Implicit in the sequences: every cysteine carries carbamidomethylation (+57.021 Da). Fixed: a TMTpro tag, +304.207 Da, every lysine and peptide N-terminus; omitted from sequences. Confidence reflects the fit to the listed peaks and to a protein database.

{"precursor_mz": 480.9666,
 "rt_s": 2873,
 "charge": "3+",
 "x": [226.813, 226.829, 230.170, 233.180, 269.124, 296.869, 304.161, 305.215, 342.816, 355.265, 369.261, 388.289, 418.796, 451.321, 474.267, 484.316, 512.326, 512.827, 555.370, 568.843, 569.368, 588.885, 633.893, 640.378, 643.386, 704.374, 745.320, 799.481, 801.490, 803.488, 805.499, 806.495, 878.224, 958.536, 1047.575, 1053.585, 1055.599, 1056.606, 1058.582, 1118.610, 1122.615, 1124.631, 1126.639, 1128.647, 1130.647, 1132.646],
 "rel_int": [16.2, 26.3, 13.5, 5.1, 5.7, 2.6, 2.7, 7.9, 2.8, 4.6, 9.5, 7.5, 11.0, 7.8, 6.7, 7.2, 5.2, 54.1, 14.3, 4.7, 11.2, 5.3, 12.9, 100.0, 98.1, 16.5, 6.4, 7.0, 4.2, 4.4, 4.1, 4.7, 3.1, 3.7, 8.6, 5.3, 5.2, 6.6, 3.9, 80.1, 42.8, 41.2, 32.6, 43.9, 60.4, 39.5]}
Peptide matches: {"KVMGIER": "secure, 99%"}
Molecular formula: C51[13C]14H115N13[15N]4O16S; Share of listed intensity explained: 16%; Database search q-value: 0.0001; From protein: thioredoxin-dependent peroxiredoxin (bcp, Q6MM40); Residues: 116-122; Observed mass: 1439.878 Da; Order taken from the database: none
Marked peaks:
m/z 304.161: y2
m/z 474.267: y4
m/z 704.374: y6
m/z 369.261: b1++
m/z 418.796: b2++
m/z 484.316: b3++
m/z 512.827: b4++
m/z 569.368: b5++
m/z 633.893: b6++
m/z 305.215: cleaved tag

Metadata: Derived from Bdellovibrio bacteriovorus HD100. Recorded for this sample: strain: HD100 and K-12 MG1655; material: cell pellet; genotype: wild type; medium: Ca/HEPES buffer. Peptides were produced with trypsin as the protease. Measurements were performed with Orbitrap Fusion Lumos as the instrument.